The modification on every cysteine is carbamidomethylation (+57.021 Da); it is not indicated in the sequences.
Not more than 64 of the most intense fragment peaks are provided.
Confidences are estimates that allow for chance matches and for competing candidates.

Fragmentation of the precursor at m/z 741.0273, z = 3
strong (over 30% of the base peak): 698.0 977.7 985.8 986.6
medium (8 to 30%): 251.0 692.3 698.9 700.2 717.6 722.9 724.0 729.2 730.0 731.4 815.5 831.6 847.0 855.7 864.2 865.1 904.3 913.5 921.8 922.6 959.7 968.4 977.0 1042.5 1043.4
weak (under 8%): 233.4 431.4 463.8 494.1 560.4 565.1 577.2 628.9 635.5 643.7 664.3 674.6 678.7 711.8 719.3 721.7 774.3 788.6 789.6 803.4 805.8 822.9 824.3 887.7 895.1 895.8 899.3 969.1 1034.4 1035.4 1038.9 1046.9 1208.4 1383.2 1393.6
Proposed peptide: HIQDTVEAASNEHNDEKRK 0.99
Modifications: none
Elemental formula: C90H145N31O35
Theoretical neutral mass: 2220.0519 Da
Precursor mass error: +3.7 ppm
Explained intensity: 31%
Cleavages seen: 11 of 18
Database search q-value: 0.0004
Protein: NADH:ubiquinone reductase (non-electrogenic) (C8U37_11119, A0A2T5IJB6)
Location: 140-158
Species: Trichococcus patagoniensis
Measured neutral mass: 2220.060 Da
Order not shown by the fragments: T5-E7, S10-E12, H13-D15, K17-R18
Fragment assignments: 985.8 = y17++ | 977.0 = y17-H2O++ | 251.0 = b2 | 1042.5 = y18++ | 864.2 = y15++ | 692.3 = b18+++ | 921.8 = y16++ | 700.2 = y12++ | 831.6 = b15++ | 855.7 = y15-H2O++ | 895.8 = b16++ | 431.4 = y3 | 628.9 = y10++ | 494.1 = b4 | 560.4 = y4 | 664.3 = y11++ | 463.8 = y7++

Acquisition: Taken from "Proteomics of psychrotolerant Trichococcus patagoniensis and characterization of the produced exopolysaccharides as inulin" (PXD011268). Derived from Trichococcus patagoniensis. Recorded for this sample: strain: DSM 18806T; material: cells; treatment: growth at 30 °C; extract: French press lysate, in-gel tryptic digest; fraction: gel slice a. Digestion was done with trypsin. Acquired on LTQ Orbitrap with CID. Fragment tolerance: 0.5 m/z.